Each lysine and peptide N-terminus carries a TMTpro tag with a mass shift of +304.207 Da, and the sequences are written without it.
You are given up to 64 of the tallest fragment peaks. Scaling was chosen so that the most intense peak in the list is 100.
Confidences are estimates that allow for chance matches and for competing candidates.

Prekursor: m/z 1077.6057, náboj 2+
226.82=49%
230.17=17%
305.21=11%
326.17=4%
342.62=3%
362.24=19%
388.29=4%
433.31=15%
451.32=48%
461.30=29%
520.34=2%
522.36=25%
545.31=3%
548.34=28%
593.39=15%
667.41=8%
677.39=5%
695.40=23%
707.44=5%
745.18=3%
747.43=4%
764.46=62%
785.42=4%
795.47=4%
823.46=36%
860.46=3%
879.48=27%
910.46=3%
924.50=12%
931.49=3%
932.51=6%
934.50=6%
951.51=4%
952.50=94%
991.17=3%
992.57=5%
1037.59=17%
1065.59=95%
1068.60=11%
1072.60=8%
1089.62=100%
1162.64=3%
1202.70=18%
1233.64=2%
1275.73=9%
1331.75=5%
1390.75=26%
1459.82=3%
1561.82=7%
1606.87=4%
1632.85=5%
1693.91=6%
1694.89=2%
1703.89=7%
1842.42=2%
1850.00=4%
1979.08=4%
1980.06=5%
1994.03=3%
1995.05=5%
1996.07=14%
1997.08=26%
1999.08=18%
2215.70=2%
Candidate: GVSFQELPIDGNAAK
Estimated probability: 99%
Mods: only the fixed ones
Calculated monoisotopic mass: 2153.1978 Da
Mass error: -0.4 ppm
Explained intensity: 80%
Backbone bonds with an ion: 14 of 14
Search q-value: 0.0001
Stretches of unproven order: none
Ion assignments: 305.21 -> intact tag, 326.17 -> int. PID, 362.24 -> b1, 433.31 -> a2, 451.32 -> y1, 461.30 -> b2, 520.34 -> a3, 522.36 -> y2, 545.31 -> y8++, 548.34 -> b3, 593.39 -> y3, 667.41 -> a4, 677.39 -> b4-H2O, 695.40 -> b4, 707.44 -> y4, 747.43 -> y5-NH3, 764.46 -> y5, 795.47 -> a5, 823.46 -> b5, 879.48 -> y6, 934.50 -> b6-H2O, 952.50 -> b6, 992.57 -> y7, 1037.59 -> a7, 1065.59 -> b7, 1068.60 -> prec-H2O++, 1072.60 -> y8-NH3, 1089.62 -> y8, 1162.64 -> b8, 1202.70 -> y9, 1275.73 -> b9, 1331.75 -> y10, 1390.75 -> b10, 1561.82 -> b12, 1606.87 -> y12, 1632.85 -> b13, 1693.91 -> y13, 1703.89 -> b14

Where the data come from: Cleavage enzyme: trypsin. The data come from Orbitrap Fusion Lumos.